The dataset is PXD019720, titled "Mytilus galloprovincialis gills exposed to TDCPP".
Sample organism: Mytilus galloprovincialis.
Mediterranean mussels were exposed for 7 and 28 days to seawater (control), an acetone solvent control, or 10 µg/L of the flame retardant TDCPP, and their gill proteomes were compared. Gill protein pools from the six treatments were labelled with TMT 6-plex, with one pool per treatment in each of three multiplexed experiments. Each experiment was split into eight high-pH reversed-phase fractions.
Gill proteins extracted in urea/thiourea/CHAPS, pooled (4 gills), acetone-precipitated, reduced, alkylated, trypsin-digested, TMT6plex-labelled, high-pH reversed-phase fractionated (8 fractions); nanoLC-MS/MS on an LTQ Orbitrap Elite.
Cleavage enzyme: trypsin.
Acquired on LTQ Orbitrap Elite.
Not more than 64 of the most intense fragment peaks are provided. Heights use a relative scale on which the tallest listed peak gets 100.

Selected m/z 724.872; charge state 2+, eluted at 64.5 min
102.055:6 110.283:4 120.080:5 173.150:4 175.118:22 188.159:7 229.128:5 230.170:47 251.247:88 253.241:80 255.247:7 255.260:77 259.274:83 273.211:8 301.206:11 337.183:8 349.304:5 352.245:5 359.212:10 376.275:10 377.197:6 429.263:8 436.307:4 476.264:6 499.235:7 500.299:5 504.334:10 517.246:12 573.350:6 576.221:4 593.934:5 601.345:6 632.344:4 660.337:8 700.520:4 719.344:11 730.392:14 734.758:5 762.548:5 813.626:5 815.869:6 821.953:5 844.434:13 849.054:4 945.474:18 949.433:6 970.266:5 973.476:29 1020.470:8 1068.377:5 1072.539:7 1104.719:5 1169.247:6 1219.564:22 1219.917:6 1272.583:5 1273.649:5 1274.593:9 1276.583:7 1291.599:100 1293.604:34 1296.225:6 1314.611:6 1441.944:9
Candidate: (+229.16)-AQATENEVMAR
Probability correct: 0.99
Modified residues: a TMT 6/10/11-plex tag on the N-terminus | Elemental formula: C56[13C]4H102N17[15N]O21S | Calculated monoisotopic mass: 1447.7292 Da | Intensity explained: 25% | Precursor neutral mass: 1447.729 Da
Peaks accounted for:
102.055	imm. E
175.118	y1
229.128	y2-NH3
230.170	whole tag
273.211	a1
301.206	b1
377.197	y3
429.263	b2
476.264	y4
500.299	b3
573.350	a4
601.345	b4
719.344	y6
730.392	b5
844.434	b6
945.474	a7
949.433	y8
973.476	b7
1020.470	y9
1072.539	b8